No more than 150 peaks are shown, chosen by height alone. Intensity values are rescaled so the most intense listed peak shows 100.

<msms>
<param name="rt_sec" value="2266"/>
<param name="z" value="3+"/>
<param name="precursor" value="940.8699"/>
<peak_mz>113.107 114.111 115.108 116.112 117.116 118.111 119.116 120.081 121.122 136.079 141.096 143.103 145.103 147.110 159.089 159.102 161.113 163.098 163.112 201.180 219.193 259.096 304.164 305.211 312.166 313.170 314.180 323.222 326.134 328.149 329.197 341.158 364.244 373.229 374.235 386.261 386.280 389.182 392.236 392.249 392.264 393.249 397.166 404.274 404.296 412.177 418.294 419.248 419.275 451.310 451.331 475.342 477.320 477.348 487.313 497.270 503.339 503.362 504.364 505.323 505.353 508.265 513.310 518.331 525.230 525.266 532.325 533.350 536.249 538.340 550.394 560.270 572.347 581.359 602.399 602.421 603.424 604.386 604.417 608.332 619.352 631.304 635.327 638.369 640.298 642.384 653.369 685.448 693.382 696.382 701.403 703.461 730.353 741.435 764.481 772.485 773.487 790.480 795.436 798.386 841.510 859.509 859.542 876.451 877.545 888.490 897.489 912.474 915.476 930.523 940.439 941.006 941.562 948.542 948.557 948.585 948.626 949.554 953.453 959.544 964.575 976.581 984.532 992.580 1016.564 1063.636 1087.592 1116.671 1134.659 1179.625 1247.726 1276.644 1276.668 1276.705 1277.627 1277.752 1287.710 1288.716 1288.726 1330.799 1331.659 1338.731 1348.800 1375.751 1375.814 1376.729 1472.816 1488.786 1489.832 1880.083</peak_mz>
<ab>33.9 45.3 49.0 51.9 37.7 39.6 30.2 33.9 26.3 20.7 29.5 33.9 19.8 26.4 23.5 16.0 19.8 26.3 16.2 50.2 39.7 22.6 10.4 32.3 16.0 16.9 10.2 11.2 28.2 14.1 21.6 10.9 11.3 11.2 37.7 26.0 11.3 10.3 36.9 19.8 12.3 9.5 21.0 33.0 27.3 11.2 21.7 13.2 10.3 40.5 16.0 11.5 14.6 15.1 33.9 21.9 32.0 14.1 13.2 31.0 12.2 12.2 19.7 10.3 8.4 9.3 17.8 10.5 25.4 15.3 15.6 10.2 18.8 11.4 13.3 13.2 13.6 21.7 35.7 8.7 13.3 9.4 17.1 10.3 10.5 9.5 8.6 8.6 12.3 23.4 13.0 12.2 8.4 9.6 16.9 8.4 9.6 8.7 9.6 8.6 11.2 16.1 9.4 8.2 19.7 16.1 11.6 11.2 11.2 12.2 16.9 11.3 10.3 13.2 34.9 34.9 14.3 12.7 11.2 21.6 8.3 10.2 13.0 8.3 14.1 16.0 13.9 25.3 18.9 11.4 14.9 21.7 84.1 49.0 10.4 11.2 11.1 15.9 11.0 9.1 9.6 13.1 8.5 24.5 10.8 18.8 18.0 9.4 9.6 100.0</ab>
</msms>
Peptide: [iTRAQ8plex]-VVVTSSVSAITPSPGWPSDVVK[iTRAQ8plex] [99%]
Modifications: an iTRAQ 8-plex tag on the N-terminus and an iTRAQ 8-plex tag on K22
Error: -0.5 ppm
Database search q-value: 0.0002
Observed mass: 2819.588 Da
Fragment assignments:
- 116.11: reporter
- 115.11: reporter
- 114.11: reporter
- 451.31: y1
- 118.11: reporter
- 117.12: reporter
- 374.24: y4-NH3++
- 948.56: y6
- 113.11: reporter
- 404.27: b1
- 305.21: cleaved tag
- 119.12: reporter
- 121.12: reporter
- 1116.67: b9-H2O
- 1375.75: y10
- 159.09: imm(W)
- 877.55: b6
- 1134.66: b9
- 1472.82: y11
- 764.48: y4
- 859.51: b6-H2O
- 1063.64: b8
- 1288.72: y9
- 550.39: y2
- 1247.73: b10
- 602.42: b3
- 949.55: y6 iso1
- 703.46: b4
- 533.35: y2-NH3
- 976.58: b7
- 1330.80: b11-H2O
- 685.45: b4-H2O
- 1348.80: b11
- 772.49: b5-H2O

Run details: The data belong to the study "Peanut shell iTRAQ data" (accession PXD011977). Sample organism: Arachis hypogaea. Sample conditions: run type: fraction series; material: shell; extract: high-pH reversed-phase peptide fraction; itraq channels: mixed treatment conditions. The protease here was trypsin. Data were collected on TripleTOF 5600.